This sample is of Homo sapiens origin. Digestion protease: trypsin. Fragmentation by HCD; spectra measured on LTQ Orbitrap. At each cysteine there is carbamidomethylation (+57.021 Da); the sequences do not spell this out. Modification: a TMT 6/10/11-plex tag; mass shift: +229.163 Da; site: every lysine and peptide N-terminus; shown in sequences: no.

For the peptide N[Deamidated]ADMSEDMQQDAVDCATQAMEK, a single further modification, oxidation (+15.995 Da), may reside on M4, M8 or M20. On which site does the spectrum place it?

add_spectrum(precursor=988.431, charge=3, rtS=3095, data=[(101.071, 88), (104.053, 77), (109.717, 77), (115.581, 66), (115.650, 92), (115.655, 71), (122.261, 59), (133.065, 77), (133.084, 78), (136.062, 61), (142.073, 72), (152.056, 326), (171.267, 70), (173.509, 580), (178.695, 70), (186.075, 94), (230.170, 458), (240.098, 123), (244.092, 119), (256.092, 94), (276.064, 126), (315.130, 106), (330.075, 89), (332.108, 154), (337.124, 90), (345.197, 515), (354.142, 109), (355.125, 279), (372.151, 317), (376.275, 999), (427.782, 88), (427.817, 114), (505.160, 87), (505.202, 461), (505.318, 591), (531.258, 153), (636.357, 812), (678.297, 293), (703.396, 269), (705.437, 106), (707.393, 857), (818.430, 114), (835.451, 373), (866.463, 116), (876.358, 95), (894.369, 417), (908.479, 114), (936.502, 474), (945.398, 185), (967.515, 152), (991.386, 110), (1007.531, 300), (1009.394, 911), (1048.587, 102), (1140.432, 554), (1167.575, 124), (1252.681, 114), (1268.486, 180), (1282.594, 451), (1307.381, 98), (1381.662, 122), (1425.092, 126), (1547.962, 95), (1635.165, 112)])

b4 at 678.297, b6 at 894.369 and b7 at 1009.394: consistent with M4, not with M8. The assignment to M4 agrees with y3 at 636.357, y4 at 707.393 and b7 at 1009.394, while the assignment to M20 does not. Modification site M4, peptide N[Deamidated]ADM[Oxidation]SEDMQQDAVDCATQAMEK.

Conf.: 0.99
Matched peaks: [(376.275, "y1"), (505.318, "y2"), (636.357, "y3"), (707.393, "y4"), (835.451, "y5"), (936.502, "y6"), (1007.531, "y7"), (1167.575, "y8"), (1282.594, "y9"), (1381.662, "y10"), (345.197, "b1"), (531.258, "b3"), (678.297, "b4"), (894.369, "b6"), (1009.394, "b7"), (1140.432, "b8"), (1268.486, "b9"), (818.430, "y5-17"), (876.358, "b6-18"), (945.398, "b7-64"), (991.386, "b7-18"), (244.092, "internal-QD"), (276.064, "internal-DC"), (315.130, "internal-QDA"), (332.108, "internal-SED"), (372.151, "internal-QQD"), (101.071, "Imm-Q"), (104.053, "Imm-M"), (230.170, "intact tag")]